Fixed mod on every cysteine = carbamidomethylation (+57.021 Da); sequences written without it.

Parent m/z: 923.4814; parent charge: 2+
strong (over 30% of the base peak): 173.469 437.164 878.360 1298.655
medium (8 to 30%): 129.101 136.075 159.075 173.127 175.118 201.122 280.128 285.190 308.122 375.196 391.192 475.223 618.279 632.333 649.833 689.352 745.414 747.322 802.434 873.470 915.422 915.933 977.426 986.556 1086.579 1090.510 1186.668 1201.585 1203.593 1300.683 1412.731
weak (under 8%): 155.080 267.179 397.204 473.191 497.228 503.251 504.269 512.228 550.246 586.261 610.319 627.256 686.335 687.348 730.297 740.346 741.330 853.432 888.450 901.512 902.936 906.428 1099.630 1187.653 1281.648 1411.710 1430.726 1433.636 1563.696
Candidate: SLESENSLLQLQISER (confidence 0.99)
Elemental formula: C77H132N22O30
Monoisotopic mass: 1844.9480 Da
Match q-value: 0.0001
Assignments:
986.556 y8+
173.127 a2+
873.470 y7+
745.414 y6+
175.118 y1+
632.333 y5+
201.122 b2+
391.192 y3+
1186.668 y10+
1412.731 y12-NH3+
504.269 y4+
1099.630 y9+

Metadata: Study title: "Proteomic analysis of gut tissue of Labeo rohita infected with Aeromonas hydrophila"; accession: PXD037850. Origin (species): Labeo rohita. Sample conditions: material: intestine tissue; treatment: vehicle (PBS injection); time: 48 hours post infection. The protease used was trypsin. Peptides were fragmented with HCD and the spectra were recorded on Orbitrap Fusion.